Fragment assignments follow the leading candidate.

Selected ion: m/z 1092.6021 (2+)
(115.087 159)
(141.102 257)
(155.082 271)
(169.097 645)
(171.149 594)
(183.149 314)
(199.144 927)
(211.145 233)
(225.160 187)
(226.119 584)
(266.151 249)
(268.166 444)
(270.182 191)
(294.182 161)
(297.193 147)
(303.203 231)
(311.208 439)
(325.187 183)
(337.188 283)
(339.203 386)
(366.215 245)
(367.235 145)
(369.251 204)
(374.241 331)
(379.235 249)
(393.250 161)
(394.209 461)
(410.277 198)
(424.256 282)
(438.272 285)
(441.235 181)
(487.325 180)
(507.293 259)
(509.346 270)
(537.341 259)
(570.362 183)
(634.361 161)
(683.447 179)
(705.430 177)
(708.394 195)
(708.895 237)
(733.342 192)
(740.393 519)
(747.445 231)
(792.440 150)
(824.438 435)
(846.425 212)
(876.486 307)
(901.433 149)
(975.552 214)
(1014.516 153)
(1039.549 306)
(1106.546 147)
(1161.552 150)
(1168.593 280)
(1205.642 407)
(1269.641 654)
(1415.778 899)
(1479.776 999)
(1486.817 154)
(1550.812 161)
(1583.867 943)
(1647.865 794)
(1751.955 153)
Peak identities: 303.20 = y3, 374.24 = y4, 487.33 = y5, 634.36 = y6, 747.45 = y7, 876.49 = y8, 1039.55 = y9, 1168.59 = y10, 1269.64 = y11, 1479.78 = y13, 740.39 = y13++, 1550.81 = y14, 1647.87 = y15, 824.44 = y15++, 199.14 = b2, 369.25 = b4, 537.34 = b6, 705.43 = b8, 570.36 = y6-CH4SO, 683.45 = y7-CH4SO, 975.55 = y9-CH4SO, 1205.64 = y11-CH4SO, 1415.78 = y13-CH4SO, 708.39 = y13-CH4SO++, 1486.82 = y14-CH4SO, 1583.87 = y15-CH4SO, 792.44 = y15-CH4SO++, 1751.96 = y17-CH4SO, 171.15 = a2, 509.35 = a6, 226.12 = int(GPA), 266.15 = int(PAP), 268.17 = int(IGP), 270.18 = int(VIG), 337.19 = int(PAPA), 339.20 = int(IGPA), 367.24 = int(VIGP), 379.24 = int(PAPI), 441.24 = int(PITE), 733.34 = int(PITEYE), 708.90 = y13-CH4SO++ M+1
Sequence: VVIGPAPAPITEYELM[Oxidation]IAGVK
Probability correct: 99%
Alternative assignments: none
Modified residues: oxidation on M16 | Mass error: -0.7 ppm | Observed mass: 2183.190 Da | Order taken from the database: I3-G4, P5-A6, P9-I10, G19-K21

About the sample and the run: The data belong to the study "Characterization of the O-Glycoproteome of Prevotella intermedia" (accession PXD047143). The biological source of the sample is Prevotella intermedia ATCC 25611 = DSM 20706. The peptides result from digestion with trypsin. These spectra were measured on Orbitrap Fusion Lumos.